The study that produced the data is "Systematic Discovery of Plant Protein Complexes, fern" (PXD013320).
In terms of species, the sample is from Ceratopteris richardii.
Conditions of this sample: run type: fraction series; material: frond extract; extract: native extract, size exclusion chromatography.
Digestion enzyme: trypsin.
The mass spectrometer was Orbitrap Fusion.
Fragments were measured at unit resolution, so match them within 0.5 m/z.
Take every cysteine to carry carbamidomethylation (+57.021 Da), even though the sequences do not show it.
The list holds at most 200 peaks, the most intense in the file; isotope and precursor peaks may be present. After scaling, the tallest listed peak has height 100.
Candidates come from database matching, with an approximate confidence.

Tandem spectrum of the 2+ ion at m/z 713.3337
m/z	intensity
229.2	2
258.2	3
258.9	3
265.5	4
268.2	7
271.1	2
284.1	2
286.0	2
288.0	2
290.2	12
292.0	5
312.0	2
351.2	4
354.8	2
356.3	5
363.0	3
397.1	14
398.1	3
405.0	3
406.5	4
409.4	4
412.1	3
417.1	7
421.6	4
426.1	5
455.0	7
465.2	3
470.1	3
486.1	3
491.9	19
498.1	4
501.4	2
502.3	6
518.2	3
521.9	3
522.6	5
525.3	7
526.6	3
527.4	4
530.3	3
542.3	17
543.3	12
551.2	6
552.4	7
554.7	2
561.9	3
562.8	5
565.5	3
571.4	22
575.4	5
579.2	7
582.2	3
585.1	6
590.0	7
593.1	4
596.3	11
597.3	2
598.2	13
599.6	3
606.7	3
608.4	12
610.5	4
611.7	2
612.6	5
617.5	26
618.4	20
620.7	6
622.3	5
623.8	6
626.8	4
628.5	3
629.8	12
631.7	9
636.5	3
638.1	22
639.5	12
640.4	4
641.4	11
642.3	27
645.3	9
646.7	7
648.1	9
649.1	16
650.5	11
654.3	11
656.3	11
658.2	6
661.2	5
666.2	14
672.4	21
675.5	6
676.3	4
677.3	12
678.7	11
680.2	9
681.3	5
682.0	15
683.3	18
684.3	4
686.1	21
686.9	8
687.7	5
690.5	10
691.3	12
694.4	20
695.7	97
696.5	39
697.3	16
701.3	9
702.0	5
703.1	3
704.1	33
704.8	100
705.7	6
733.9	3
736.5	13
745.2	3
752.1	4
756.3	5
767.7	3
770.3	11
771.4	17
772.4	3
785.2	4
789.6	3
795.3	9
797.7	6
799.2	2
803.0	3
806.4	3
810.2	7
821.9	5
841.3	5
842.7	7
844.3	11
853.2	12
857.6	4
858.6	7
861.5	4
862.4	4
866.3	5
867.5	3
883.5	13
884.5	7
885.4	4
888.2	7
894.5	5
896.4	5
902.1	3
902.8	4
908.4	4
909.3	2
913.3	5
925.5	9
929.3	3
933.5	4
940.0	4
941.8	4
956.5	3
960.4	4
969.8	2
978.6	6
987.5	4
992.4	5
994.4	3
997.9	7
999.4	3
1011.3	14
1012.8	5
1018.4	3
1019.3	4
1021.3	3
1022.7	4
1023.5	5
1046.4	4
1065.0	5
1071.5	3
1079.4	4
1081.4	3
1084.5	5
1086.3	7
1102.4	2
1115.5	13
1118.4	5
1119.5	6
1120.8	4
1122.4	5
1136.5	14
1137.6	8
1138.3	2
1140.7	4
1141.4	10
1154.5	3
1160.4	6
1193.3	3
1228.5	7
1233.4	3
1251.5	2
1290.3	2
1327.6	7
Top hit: EGVEQIEVHDDR (confident)
Mods: none
Calculated mass: 1424.6532 Da
Precursor error: -0.2 ppm
Matched intensity: 12%
Backbone bonds with an ion: 9 of 11
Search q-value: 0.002
Protein match: Oxidoreductase (KP509_33G032900, A0A8T2QPW6)
Location: 289-300
Taxon: Ceratopteris richardii
Observed mass: 1424.653 Da
Order not fixed by the main ion series: G2-V3, H9-D10
Peak assignments: 290.2: y(2), 542.3: y(4), 641.4: y(5), 770.3: y(6), 883.5: y(7), 1011.3: y(8), 649.1: y(11) 2+, 286.0: b(3), 656.3: b(6), 1136.5: b(10), 1251.5: b(11), 268.2: b(3)-H2O, 397.1: b(4)-H2O, 704.1: precursor-H2O 2+, 398.1: b(4)-H2O 13C, 1137.6: b(10) 13C